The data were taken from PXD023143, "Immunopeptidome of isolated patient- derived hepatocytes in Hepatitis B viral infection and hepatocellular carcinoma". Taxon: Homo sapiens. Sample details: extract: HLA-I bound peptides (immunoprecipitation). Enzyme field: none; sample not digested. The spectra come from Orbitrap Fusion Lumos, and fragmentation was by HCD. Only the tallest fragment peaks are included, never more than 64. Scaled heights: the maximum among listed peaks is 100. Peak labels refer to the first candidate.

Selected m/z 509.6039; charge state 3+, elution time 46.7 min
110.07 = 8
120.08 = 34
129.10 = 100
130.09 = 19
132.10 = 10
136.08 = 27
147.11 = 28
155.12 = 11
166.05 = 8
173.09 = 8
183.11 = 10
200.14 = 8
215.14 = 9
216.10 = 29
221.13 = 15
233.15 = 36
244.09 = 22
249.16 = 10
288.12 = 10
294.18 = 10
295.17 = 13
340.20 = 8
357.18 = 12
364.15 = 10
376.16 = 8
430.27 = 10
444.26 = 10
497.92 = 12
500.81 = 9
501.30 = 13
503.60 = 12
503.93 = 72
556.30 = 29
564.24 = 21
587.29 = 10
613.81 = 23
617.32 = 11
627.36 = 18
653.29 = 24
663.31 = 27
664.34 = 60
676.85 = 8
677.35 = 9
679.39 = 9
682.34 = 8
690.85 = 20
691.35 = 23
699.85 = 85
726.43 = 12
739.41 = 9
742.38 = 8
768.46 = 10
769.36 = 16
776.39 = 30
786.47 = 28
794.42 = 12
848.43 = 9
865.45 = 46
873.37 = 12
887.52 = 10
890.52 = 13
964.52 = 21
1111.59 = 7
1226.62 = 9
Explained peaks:
mz,ion
120.08,imm. F
129.10,y1-H2O
130.09,y1-NH3
147.11,y1
173.09,AT internal
183.11,b2-NH3
200.14,b2
288.12,ATD internal
294.18,y2
340.20,y6 2+
364.15,TDF internal
503.60,p-H2O 3+
503.93,p-NH3 3+
556.30,y10 2+
613.81,y11 2+
617.32,b12 2+
664.34,y12 2+
679.39,y6
682.34,b13-NH3 2+
690.85,b13 2+
691.35,b13 2+ isotope
699.85,y13 2+
794.42,y7
865.45,y8
964.52,y9
1111.59,y10
1226.62,y11
Top candidate: KATDFVADRAGTFK
Probability correct: 0.99
PTMs: none; Elemental formula: C68H107N19O21; Error: +0.6 ppm; Cleavages seen: 10 of 13; Protein match: Isocitrate dehydrogenase [NADP], mitochondrial (IDH2, P48735); Residues whose order the peaks leave open: R9-T12
Likely interfering peptide: NELVSTHGY (2+, m/z 510.24): b2 244.09, b3 357.18, y3 376.16, y5 564.24, y6 663.31, y7 776.39